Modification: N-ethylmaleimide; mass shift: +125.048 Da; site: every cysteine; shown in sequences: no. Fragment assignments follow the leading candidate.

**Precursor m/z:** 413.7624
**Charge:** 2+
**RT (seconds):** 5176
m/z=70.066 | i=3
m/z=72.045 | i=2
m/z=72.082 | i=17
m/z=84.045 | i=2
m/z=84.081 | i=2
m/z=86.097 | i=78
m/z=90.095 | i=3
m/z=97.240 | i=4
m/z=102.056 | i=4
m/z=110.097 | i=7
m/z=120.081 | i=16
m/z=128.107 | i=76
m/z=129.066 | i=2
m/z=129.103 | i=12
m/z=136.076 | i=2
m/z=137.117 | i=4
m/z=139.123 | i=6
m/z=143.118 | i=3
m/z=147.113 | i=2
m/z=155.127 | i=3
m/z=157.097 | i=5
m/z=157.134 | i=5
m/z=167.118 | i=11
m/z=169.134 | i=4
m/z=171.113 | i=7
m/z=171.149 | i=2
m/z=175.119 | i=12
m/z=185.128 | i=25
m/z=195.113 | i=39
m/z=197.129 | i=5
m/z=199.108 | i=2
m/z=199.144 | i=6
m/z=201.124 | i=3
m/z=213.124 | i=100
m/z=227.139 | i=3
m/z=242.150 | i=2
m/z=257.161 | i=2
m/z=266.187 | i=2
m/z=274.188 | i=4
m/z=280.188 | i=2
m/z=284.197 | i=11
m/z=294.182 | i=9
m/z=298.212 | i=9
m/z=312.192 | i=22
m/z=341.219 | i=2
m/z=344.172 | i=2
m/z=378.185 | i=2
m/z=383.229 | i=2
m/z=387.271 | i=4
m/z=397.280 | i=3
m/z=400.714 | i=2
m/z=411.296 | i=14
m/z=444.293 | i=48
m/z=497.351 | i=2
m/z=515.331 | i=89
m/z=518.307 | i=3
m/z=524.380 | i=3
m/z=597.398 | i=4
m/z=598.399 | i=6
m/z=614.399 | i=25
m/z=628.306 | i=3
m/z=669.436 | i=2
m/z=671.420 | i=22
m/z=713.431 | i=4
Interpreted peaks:
175.119 → y1
274.188 → y2
387.271 → y3
444.293 → y4
515.331 → y5
614.399 → y6
671.420 → y7
213.124 → b2
312.192 → b3
383.229 → b4
257.161 → y2-NH3
195.113 → b2-H2O
294.182 → b3-H2O
128.107 → a1
185.128 → a2
284.197 → a3
129.066 → int. AG
129.103 → int. GV-CO
143.118 → int. VA-CO
157.097 → int. GV
171.113 → int. VA
242.150 → int. AGL
341.219 → int. VAGL
72.082 → immonium V
86.097 → immonium L/I
First choice: [Acetyl]-LGVAGLVR
Match confidence: fairly confident
Also possible: -
Molecular formula: C37H67N11O10
Matched intensity: 79%
Cleavages seen: 7 of 7
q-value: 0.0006
Observed mass: 825.510 Da
Residues whose order the peaks leave open: none

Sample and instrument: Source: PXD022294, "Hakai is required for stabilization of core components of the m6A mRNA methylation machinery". Source species: Drosophila melanogaster. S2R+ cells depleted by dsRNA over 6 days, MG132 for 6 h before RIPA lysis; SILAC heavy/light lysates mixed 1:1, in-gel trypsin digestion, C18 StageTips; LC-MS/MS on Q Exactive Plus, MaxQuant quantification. Conditions of this sample: strain: S2R+; material: cells; silac mix: Hakai knockdown (heavy) vs lacZ control knockdown (light), forward. The proteins underwent trypsin digestion. Peptides were fragmented with HCD and the spectra were recorded on Q Exactive Plus.